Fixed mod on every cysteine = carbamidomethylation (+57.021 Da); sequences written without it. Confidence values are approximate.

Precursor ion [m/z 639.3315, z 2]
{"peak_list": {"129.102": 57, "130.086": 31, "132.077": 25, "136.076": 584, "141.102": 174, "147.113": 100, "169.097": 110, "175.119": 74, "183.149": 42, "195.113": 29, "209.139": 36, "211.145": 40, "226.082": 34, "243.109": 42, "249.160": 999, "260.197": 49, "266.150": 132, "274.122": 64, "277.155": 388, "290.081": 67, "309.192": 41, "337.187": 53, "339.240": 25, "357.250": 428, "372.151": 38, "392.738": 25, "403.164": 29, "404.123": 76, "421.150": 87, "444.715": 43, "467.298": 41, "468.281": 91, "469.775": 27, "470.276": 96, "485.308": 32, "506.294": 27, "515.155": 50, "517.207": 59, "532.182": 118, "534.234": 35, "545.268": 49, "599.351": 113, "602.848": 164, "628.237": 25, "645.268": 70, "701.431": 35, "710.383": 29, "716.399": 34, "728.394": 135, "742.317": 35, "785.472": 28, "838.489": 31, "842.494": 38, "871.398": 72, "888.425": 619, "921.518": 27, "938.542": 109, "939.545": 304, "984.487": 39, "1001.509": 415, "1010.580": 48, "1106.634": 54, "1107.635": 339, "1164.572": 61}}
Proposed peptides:
#1 LYICENQPLK	high, 99%
From protein: Schlafen family member 5 (SLFN5, Q08AF3) | Location: 607-616 | Species: Homo sapiens | Observed mass: 1276.648 Da | Residues the ladder does not order: none
Peak assignments: y_1 (147.113), y_2 (260.197), y_3 (357.250), y_4 (485.308), y_5 (599.351), y_6 (728.394), y_7 (888.425), y_7++ (444.715), y_8 (1001.509), y_9 (1164.572), b_2 (277.155), y_1-H2O (129.102), y_1-NH3 (130.086), y_3-H2O (339.240), y_4-H2O (467.298), y_4-NH3 (468.281), y_6-H2O (710.383), y_7-NH3 (871.398), y_8-NH3 (984.487), a_2 (249.160), internal PL-CO (183.149), internal PL (211.145), internal NQ (243.109), internal IC (274.122), internal CE (290.081), internal ENQ (372.151), internal ICE (403.164), internal CEN (404.123), internal ICEN (517.207), internal CENQ (532.182), imm(Y) (136.076)

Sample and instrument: The sample material stems from Homo sapiens. The sample: clinical group: histologically normal; time: adult; material: CD4+ T cells; extract: basic reversed-phase peptide fractionation; method: basic reversed-phase fractionation, LTQ Orbitrap Elite; fraction: 08. The data were collected using HCD fragmentation.